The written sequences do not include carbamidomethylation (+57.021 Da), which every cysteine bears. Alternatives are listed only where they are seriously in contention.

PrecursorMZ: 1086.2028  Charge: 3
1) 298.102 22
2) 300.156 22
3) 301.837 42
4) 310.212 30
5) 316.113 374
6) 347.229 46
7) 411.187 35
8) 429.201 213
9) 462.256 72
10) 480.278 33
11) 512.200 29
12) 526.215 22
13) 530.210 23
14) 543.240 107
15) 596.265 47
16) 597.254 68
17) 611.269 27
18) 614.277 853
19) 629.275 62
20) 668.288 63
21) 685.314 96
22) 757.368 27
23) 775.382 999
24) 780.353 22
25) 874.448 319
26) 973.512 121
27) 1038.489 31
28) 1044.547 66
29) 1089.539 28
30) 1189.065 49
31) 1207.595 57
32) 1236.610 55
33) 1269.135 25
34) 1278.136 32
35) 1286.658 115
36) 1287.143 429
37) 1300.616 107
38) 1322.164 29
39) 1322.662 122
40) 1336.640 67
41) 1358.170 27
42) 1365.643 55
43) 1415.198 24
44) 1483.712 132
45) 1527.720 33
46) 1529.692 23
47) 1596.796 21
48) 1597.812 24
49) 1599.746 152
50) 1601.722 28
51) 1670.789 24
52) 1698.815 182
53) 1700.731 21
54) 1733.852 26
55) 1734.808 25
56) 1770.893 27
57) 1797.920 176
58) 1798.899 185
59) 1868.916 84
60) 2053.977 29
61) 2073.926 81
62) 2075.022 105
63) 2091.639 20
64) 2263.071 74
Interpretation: [+42.0106]-SGELNAAPVLSTPEDHLFEYAVVPTDDTVK
Posterior probability: 0.99
Modifications: acetylation on the N-terminus; Molecular formula: C145H222N34O51; Monoisotopic mass: 3255.5823 Da; Matched intensity: 66%; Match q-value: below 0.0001; Source protein: 2-(3-amino-3-carboxypropyl)histidine synthase subunit 2 (SMACR_06104, A0A8S8ZPT4); Residues: 2-31
Assigned peaks:
m/z 298.102: b3-H2O
m/z 300.156: int. GEL
m/z 310.212: int. PVL
m/z 316.113: b3
m/z 347.229: y3
m/z 411.187: b4-H2O
m/z 429.201: b4
m/z 462.256: y4
m/z 526.215: b5-NH3
m/z 530.210: int. PTDDT
m/z 543.240: b5
m/z 596.265: b6-H2O
m/z 597.254: b6-NH3
m/z 614.277: b6
m/z 629.275: int. PTDDTV
m/z 668.288: b7-NH3
m/z 685.314: b7
m/z 757.368: y7-H2O
m/z 775.382: y7
m/z 874.448: y8
m/z 973.512: y9
m/z 1044.547: y10
m/z 1278.136: y23-NH3^2+
m/z 1286.658: y23^2+
m/z 1322.164: y24^2+
m/z 1336.640: y12
m/z 1483.712: y13
m/z 1596.796: y14
m/z 1597.812: y14 13C
m/z 1733.852: y15
m/z 2075.022: y18
m/z 2263.071: y20

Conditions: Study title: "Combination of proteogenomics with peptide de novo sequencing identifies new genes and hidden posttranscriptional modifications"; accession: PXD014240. Sample from Sordaria macrospora. Experimental condition: strain: R19027 (wild type); genotype: wild type; genome: PRJNA391581; material: mycelium; time: 7 days; medium: BMM liquid medium; method: trypsin digestion, pH 8. Digestion protease: trypsin.